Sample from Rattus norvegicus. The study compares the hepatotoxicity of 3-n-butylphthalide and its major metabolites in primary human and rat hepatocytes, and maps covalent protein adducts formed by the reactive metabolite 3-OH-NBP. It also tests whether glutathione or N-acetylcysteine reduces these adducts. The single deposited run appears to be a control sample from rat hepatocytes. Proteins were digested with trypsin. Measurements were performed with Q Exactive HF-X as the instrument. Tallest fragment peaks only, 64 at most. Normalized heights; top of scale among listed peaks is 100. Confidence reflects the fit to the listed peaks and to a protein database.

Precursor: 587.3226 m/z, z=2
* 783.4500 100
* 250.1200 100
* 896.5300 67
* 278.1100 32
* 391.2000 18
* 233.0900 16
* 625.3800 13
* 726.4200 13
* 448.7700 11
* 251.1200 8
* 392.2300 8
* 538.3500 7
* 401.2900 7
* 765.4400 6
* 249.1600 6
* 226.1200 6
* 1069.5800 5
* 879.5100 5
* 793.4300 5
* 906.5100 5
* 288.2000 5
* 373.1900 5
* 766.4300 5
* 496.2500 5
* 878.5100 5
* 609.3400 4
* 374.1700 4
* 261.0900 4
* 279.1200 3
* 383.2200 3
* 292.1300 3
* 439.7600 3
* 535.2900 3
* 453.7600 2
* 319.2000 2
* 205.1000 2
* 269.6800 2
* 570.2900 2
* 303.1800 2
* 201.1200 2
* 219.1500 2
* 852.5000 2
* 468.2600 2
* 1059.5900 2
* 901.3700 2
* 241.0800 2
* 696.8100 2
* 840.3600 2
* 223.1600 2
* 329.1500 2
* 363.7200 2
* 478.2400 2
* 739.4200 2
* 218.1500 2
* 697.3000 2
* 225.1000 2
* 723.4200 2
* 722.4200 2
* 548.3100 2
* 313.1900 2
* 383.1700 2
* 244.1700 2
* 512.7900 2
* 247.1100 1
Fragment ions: 288.2000 is y2 +LR; 401.2900 is y3 +L; 538.3500 is y4 +H; 625.3800 is y5 +S; 313.1900 is y5++; 726.4200 is y6 +T; 363.7200 is y6++; 783.4500 is y7 +G; 392.2300 is y7++; 896.5300 is y8 +L; 448.7700 is y8++; 1059.5900 is y9 +Y; 278.1100 is b2 +NY; 391.2000 is b3 +L; 765.4400 is y7-H2O; 766.4300 is y7-NH3; 383.2200 is y7-H2O++; 878.5100 is y8-H2O; 879.5100 is y8-NH3; 439.7600 is y8-H2O++; 261.0900 is b2-NH3; 373.1900 is b3-H2O; 374.1700 is b3-NH3; 250.1200 is a2; 225.1000 is internal-SH; 383.1700 is internal-GTSH
Interpretation: NYLGTSHLLR
How sure: confident
Modifications: none; Molecular formula: C52H84N16O15; Matched intensity: 78%; Bond coverage: 8 of 9; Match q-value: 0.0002; Protein: Cytochrome b-c1 complex subunit 2, mitochondrial (Uqcrc2, P32551); Stretches of unproven order: L9-R10